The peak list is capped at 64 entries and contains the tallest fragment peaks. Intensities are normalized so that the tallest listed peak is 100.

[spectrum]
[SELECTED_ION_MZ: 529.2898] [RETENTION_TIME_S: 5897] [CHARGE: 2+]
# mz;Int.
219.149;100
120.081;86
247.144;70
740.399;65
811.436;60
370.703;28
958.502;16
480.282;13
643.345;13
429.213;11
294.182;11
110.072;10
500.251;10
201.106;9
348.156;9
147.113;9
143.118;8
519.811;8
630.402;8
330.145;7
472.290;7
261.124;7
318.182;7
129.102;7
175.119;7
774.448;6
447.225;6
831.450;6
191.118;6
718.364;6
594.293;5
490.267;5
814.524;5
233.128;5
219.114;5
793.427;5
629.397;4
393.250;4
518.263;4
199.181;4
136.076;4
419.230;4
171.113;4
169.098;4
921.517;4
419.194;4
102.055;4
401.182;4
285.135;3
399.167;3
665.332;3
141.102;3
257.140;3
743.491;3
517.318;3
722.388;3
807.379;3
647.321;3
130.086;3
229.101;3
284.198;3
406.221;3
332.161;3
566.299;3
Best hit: VFAPYSVFK (prob. 99%)
Share of listed intensity explained: 77% | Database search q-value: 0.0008 | Measured neutral mass: 1056.565 Da | Residues the ladder does not order: none
Ions assigned:
a2 219.149
imm(F) 120.081
b2 247.144
y6 740.399
y7 811.436
y6²⁺ 370.703
y8 958.502
y4 480.282
y5 643.345
y2 294.182
internal PYS 348.156
y1 147.113
internal PYS-H2O 330.145
internal PY 261.124
b3 318.182
y1-H2O 129.102
internal PYSV 447.225
internal FA-CO 191.118
internal PYSVF 594.293
internal PY-CO 233.128
internal FA 219.114
y7-H2O 793.427
y3 393.250
imm(Y) 136.076
internal AP 169.098
internal APYS 419.194
b6 665.332
internal AP-CO 141.102
y6-H2O 722.388
b6-H2O 647.321
y1-NH3 130.086
y7²⁺ 406.221
internal APY 332.161

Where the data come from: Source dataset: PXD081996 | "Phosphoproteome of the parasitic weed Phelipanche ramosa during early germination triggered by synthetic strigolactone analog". Conditions of this sample: organism: Phelipanche ramosa; material: seeds. Proteins were cut into peptides with trypsin. The fragmentation method was HCD, and the measurements were made on Orbitrap Exploris 240.